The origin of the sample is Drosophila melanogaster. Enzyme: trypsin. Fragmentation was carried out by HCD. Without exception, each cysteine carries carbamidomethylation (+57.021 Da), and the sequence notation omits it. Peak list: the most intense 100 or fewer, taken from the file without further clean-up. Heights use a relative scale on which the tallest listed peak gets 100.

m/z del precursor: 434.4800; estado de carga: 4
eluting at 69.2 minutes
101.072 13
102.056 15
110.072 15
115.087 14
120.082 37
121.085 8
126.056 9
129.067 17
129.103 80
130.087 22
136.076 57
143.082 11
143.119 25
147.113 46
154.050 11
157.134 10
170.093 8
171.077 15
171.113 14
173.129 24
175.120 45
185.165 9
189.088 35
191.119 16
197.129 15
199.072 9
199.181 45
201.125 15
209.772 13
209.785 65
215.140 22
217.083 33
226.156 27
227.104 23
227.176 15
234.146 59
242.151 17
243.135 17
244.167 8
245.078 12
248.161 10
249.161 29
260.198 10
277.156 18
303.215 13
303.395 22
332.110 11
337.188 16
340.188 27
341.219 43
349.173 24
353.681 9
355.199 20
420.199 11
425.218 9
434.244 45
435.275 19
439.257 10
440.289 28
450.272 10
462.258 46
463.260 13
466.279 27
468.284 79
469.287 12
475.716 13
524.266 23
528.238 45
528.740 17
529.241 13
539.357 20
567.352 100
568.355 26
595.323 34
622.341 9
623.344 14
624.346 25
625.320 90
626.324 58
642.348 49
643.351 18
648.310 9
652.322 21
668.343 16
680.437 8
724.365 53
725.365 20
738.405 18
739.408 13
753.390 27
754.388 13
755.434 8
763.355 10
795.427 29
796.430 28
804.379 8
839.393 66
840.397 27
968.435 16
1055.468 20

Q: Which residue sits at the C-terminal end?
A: Arginine (R).

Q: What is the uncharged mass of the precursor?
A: 1733.891 Da = 4 × (m/z − 1.00728).

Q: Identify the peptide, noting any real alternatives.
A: KPEIVISEDEEYKR (0.99)

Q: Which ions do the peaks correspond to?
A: 102.056 -> immonium E, 136.076 -> immonium Y, 175.120 -> y1, 226.156 -> b2, 303.215 -> y2, 332.110 -> internal-SED, 337.188 -> b3-H2O, 340.188 -> internal-PEI, 353.681 -> y5-H2O++, 355.199 -> b3, 420.199 -> y6++, 439.257 -> internal-PEIV, 440.289 -> a4, 450.272 -> b4-H2O, 466.279 -> y3, 468.284 -> b4, 469.287 -> b4 isotope, 475.716 -> y7-H2O++, 528.238 -> y8++, 528.740 -> y8++ isotope, 529.241 -> y8++ 2nd isotope, 539.357 -> a5, 567.352 -> b5, 568.355 -> b5 isotope, 595.323 -> y4, 680.437 -> b6, 724.365 -> y5, 725.365 -> y5 isotope, 839.393 -> y6, 840.397 -> y6 isotope, 968.435 -> y7, 1055.468 -> y8